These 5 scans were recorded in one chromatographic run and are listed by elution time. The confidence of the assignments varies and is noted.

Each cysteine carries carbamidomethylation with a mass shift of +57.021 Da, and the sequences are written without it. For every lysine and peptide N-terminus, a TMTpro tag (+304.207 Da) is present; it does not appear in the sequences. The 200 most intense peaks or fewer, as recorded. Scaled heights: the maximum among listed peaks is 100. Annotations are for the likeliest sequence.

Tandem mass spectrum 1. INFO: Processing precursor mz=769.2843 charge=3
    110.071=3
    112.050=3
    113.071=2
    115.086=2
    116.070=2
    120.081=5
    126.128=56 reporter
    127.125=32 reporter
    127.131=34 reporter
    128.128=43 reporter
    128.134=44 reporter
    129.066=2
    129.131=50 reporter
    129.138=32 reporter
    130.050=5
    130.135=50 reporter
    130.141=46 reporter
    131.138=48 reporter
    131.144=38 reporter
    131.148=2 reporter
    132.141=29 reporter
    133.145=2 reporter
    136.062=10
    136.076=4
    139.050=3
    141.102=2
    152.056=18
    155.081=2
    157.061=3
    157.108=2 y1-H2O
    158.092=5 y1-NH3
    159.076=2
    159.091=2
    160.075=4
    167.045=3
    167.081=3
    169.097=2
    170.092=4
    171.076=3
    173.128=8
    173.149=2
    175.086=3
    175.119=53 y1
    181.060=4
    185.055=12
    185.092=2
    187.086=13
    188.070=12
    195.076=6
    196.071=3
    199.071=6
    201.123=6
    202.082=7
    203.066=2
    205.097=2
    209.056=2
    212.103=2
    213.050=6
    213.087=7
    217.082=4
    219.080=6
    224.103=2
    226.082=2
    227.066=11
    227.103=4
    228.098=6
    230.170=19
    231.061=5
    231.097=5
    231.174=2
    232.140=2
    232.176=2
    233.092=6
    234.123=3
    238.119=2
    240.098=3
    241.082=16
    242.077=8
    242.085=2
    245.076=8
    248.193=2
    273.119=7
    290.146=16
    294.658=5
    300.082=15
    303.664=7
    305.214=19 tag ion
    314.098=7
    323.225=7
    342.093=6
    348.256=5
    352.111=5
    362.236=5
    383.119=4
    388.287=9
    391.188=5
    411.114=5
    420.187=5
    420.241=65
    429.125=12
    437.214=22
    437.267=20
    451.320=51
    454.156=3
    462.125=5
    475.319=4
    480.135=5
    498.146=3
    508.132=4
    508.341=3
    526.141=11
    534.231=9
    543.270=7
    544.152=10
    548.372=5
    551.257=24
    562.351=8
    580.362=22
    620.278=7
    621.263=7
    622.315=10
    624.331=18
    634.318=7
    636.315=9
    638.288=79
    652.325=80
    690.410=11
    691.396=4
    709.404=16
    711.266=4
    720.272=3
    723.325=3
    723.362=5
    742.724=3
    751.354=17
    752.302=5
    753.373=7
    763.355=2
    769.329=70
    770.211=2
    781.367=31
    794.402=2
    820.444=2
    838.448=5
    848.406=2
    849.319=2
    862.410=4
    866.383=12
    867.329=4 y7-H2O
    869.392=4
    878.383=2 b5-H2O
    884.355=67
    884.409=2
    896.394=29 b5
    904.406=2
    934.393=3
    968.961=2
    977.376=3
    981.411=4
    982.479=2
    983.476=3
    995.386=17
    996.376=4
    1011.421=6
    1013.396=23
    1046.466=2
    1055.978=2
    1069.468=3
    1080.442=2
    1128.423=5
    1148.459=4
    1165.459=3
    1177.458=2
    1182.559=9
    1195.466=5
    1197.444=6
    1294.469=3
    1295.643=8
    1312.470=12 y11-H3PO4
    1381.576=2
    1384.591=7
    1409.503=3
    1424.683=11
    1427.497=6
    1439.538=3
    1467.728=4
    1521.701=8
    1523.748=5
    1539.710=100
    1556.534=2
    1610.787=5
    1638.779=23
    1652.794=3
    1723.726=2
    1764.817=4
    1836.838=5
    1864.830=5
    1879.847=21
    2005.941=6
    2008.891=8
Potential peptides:
1. M[Oxidation]EEEGS[Phospho]EDNGLEEDS[Phospho]R (prob. 0.30)
2. M[Oxidation]EEEGS[Phospho]EDNGLEES[Phospho]DR (prob. 0.25)
These differ by one swap of neighbours.
Neutral mass: 2304.831 Da

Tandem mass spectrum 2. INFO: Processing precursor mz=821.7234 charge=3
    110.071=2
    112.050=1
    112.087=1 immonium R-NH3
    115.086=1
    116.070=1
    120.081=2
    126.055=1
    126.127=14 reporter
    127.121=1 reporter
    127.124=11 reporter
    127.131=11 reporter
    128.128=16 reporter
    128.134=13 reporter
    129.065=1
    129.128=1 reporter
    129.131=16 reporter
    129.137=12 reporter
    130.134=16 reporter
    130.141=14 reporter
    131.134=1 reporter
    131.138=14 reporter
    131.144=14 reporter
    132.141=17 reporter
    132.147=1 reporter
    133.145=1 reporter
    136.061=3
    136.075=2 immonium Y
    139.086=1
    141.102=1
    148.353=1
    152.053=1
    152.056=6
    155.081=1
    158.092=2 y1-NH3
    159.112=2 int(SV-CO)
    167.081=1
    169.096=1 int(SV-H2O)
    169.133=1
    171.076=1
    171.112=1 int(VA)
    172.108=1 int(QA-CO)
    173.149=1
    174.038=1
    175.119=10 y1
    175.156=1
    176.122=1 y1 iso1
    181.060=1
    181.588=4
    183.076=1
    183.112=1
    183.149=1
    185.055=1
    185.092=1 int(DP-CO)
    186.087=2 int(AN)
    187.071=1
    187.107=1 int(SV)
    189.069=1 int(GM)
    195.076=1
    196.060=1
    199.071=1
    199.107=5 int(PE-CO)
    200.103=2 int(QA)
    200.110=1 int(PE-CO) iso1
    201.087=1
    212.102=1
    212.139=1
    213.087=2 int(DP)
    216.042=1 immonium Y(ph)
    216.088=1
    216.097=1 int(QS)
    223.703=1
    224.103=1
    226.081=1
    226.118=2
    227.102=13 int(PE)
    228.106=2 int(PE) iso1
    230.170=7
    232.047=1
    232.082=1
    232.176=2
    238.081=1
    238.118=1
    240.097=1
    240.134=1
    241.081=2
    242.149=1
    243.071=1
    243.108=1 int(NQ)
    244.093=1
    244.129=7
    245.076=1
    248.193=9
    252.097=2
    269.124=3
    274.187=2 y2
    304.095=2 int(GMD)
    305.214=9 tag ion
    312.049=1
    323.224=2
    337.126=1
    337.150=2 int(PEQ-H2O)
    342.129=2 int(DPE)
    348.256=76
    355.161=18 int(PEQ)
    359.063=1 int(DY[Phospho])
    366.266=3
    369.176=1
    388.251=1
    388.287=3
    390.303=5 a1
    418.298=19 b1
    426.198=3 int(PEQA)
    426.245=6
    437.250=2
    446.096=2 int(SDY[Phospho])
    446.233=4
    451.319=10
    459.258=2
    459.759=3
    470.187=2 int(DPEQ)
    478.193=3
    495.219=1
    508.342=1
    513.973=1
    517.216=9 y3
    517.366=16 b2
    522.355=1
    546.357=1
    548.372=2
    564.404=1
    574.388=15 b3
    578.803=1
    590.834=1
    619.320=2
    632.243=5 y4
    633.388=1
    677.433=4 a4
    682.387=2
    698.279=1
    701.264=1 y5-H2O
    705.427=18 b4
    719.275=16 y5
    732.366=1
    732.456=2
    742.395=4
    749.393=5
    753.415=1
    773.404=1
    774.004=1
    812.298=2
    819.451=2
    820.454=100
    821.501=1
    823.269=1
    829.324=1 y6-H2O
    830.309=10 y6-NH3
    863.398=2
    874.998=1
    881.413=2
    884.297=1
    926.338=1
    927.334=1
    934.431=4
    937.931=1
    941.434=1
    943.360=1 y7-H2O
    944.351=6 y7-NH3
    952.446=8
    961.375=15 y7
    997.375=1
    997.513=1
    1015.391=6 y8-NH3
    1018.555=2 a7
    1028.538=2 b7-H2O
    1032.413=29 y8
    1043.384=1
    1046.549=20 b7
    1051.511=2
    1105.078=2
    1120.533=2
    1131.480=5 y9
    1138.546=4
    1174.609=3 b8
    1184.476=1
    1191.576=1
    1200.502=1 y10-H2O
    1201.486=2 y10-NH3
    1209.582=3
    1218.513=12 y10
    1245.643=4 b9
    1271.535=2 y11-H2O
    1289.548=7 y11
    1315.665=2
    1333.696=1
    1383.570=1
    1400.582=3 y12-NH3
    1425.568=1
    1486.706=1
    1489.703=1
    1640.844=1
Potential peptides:
1. LVGMDPEQASVANQSDY[Phospho]VR (prob. 0.99)
Modifications: phosphorylation on Y17 | Theoretical neutral mass: 2462.1473 Da | Backbone bonds with an ion: 15 of 18 | Protein: Palmitoyltransferase ZDHHC20 (Zdhhc20, Q5Y5T1) | Neutral mass: 2462.148 Da

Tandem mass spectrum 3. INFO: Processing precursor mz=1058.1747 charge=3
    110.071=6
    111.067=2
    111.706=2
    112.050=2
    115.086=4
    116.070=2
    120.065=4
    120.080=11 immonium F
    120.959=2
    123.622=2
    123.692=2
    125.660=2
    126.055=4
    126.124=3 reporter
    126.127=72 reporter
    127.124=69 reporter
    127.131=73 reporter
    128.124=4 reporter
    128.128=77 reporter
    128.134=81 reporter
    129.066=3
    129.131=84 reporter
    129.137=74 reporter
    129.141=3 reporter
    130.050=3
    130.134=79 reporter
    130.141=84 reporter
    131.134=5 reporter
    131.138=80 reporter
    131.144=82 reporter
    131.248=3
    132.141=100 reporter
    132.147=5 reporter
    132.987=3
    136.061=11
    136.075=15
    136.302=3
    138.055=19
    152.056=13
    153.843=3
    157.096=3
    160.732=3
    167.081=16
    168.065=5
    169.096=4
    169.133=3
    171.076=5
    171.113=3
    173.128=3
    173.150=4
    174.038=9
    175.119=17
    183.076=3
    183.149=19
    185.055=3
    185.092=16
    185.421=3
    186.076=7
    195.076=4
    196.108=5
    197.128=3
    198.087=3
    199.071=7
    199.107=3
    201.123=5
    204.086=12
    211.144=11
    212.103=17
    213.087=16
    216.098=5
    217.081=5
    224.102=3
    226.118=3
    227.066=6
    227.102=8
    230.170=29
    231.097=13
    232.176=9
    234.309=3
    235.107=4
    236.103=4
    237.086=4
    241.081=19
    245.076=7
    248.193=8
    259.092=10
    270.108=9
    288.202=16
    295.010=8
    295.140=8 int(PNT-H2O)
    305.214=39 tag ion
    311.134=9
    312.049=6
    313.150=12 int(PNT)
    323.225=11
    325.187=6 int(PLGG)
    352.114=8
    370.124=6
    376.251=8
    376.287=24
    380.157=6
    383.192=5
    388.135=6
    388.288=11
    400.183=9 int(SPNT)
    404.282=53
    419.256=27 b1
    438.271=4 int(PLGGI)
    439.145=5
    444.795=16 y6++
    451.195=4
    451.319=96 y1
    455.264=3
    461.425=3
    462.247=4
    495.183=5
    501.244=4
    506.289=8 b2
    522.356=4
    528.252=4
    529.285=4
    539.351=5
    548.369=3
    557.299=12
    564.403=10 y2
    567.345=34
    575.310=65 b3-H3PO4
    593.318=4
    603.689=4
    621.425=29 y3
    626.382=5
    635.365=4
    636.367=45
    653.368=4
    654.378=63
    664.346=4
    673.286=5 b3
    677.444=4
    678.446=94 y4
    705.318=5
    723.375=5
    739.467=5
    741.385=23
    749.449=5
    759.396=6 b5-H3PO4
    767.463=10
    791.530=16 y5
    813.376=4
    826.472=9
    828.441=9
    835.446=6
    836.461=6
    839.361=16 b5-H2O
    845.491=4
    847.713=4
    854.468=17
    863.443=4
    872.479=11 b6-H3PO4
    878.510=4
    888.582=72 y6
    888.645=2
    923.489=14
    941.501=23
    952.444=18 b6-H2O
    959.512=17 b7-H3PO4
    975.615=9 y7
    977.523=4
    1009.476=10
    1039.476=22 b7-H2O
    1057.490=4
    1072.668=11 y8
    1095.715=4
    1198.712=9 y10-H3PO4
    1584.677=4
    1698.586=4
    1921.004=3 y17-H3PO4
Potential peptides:
1. NSS[Phospho]PSISPNTSFASDGS[Phospho]PSPLGGIK (prob. 0.60)
2. NSS[Phospho]PSIS[Phospho]PNTSFASDGSPSPLGGIK (prob. 0.10)
3. NSS[Phospho]PSISPNTS[Phospho]FASDGSPSPLGGIK (prob. 0.10)
4. NSS[Phospho]PSISPNTSFAS[Phospho]DGSPSPLGGIK (prob. 0.05)
Same sequence; the site is what is uncertain.
Protein: 5'-3' exoribonuclease 2 (Xrn2, Q9DBR1) | Neutral mass: 3171.502 Da

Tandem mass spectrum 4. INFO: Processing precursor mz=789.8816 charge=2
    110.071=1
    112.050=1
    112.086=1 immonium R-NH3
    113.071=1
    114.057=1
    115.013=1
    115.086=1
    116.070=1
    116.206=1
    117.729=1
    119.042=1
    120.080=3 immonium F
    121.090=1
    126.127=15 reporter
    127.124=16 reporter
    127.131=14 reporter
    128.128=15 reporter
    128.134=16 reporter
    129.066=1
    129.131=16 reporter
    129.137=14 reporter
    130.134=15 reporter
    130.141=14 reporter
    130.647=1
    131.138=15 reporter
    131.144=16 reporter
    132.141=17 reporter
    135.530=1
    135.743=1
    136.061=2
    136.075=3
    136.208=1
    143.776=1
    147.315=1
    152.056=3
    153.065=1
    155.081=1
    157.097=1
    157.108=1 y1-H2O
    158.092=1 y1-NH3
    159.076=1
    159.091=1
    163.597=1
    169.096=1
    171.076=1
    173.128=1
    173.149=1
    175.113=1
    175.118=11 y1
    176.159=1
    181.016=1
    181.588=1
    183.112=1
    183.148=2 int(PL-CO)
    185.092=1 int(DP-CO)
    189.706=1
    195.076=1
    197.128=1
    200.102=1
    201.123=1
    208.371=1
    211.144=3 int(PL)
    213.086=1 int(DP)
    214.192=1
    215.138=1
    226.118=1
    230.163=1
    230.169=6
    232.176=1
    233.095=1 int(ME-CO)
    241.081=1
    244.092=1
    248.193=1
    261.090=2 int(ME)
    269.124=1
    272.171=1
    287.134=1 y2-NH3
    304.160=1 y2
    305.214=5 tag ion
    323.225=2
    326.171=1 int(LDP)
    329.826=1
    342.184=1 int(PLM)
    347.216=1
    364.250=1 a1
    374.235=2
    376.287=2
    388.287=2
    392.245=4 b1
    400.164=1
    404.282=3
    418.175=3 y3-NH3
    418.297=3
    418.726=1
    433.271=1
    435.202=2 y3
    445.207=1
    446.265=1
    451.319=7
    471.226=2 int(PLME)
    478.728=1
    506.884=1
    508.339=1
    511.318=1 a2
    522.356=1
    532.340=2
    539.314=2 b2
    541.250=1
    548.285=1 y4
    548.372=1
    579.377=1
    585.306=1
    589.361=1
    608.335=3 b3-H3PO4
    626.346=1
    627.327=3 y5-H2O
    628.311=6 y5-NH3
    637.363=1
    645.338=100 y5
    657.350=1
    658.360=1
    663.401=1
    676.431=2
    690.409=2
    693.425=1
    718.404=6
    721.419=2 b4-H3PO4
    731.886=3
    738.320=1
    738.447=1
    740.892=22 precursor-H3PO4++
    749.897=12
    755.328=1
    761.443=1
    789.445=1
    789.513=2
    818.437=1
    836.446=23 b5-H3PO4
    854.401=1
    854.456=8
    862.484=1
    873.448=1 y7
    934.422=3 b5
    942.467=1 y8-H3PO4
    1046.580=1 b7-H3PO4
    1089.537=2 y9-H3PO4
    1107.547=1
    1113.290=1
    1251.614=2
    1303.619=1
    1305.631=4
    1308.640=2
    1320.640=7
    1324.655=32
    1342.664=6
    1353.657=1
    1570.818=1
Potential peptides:
1. SFS[Phospho]LDPLMER (prob. 0.99)
Modifications: phosphorylation on S3 | Theoretical neutral mass: 1577.7485 Da | Backbone bonds with an ion: 8 of 9 | Protein: Tensin-2 (Tns2, Q8CGB6) | Neutral mass: 1577.749 Da

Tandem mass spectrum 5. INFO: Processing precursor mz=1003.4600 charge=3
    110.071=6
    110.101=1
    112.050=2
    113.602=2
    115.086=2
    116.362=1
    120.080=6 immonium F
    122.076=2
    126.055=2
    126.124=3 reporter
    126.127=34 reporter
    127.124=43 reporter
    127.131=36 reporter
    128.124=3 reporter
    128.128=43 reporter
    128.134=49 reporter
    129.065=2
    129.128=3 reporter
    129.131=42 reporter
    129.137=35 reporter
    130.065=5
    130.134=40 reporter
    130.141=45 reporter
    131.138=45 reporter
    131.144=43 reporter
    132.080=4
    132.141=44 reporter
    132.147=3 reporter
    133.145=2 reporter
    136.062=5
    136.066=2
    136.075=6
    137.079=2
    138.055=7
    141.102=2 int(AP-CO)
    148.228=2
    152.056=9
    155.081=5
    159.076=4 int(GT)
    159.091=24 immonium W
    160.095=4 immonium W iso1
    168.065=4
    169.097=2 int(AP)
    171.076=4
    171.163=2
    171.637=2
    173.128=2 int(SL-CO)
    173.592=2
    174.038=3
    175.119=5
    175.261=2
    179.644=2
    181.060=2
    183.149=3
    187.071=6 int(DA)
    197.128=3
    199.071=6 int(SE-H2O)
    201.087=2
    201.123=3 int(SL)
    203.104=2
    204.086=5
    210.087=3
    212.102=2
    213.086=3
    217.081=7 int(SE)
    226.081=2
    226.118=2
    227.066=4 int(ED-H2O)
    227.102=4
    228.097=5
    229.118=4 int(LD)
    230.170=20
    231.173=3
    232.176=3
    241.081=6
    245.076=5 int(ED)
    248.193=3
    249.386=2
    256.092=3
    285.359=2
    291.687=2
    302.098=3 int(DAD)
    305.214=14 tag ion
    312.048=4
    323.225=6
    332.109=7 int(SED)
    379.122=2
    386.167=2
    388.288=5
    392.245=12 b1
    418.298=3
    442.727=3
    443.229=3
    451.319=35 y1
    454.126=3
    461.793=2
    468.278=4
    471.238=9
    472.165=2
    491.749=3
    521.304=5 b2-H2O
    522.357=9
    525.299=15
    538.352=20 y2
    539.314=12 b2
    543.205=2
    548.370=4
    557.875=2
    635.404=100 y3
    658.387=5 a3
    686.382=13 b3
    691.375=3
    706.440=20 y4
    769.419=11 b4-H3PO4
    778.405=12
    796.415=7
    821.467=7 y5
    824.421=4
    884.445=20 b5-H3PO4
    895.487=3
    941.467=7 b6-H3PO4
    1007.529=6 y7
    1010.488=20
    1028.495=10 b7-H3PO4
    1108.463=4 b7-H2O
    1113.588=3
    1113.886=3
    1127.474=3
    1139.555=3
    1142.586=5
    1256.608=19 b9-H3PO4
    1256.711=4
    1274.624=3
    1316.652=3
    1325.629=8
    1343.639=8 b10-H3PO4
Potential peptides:
1. SFFT[Phospho]DGSLDSWGTSEDADAPSK (prob. 0.99)
Modifications: phosphorylation on T4 | Theoretical neutral mass: 3007.3621 Da | Backbone bonds with an ion: 9 of 21 | Protein: Rho GTPase-activating protein 23 (Arhgap23, Q69ZH9) | Neutral mass: 3007.358 Da

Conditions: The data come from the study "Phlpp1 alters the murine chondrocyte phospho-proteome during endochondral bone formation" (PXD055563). The analysed material came from Mus musculus. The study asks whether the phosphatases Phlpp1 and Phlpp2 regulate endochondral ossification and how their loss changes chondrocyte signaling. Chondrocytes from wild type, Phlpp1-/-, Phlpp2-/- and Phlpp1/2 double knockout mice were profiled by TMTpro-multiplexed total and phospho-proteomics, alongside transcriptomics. The protease used was trypsin. Spectra were acquired on Orbitrap Fusion Lumos.